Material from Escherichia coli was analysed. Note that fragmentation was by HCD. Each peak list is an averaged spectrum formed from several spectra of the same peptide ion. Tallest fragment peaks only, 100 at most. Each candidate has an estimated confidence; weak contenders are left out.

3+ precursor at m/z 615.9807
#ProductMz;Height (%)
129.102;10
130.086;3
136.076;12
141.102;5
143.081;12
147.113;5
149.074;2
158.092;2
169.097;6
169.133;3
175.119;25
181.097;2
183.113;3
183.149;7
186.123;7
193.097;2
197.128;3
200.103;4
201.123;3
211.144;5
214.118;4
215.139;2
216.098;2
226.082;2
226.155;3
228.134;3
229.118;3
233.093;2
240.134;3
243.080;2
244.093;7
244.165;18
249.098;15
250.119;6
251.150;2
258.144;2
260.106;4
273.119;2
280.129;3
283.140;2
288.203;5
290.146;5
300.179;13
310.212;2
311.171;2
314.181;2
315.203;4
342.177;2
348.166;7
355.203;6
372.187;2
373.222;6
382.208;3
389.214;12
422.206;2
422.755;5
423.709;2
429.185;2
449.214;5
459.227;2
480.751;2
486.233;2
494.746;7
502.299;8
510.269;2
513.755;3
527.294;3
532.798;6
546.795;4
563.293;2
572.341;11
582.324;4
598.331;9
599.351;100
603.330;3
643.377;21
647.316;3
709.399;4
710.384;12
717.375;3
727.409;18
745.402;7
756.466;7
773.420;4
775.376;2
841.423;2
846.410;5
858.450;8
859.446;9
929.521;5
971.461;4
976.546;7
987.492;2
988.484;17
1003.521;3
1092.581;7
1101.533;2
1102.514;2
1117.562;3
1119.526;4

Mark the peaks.
175.12 [y1 +R], 290.15 [y2 +D], 389.21 [y3 +V], 502.30 [y4 +I], 599.35 [y5 +P], 300.18 [y5++], 727.41 [y6 +Q], 858.45 [y7 +M], 987.49 [y8 +E], 1101.53 [y9 +N], 143.08 [b2 +AA], 214.12 [b3 +A], 342.18 [b4 +Q], 527.29 [b5 +K(+57.02)], 598.33 [b6 +A], 745.40 [b7 +F], 859.45 [b8 +N], 988.48 [b9 +E], 494.75 [b9++], 1119.53 [b10 +M], 158.09 [y1-NH3], 273.12 [y2-NH3], 372.19 [y3-NH3], 582.32 [y5-NH3], 709.40 [y6-H2O], 710.38 [y6-NH3], 355.20 [y6-H2O++], 510.27 [b5-NH3], 971.46 [b9-NH3], 486.23 [b9-NH3++], 186.12 [a3], 314.18 [a4], 183.15 [internal-PI-CO], 200.10 [internal-AQ], 211.14 [internal-PI], 216.10 [internal-NE-CO], 226.08 [internal-NE-H2O], 244.09 [internal-NE], 260.11 [internal-MQ], 310.21 [internal-PIV]

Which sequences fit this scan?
{"AAAQK(+57.02)AFNEMQPIVDR": 0.90, "(+57.02)-AAAQKAFNEMQPIVDR": 0.05}
Same sequence; the site is what is uncertain.

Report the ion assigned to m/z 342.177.
That peak, m/z 342.177, is b4: the first 4 residues (AAAQ), charge 1+.

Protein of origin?
Small ribosomal subunit protein bS20 (rpsT, P0A7U7), residues 45 to 60.

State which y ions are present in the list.
y1, y2, y3, y4, y5, y6, y7, y8 and y9.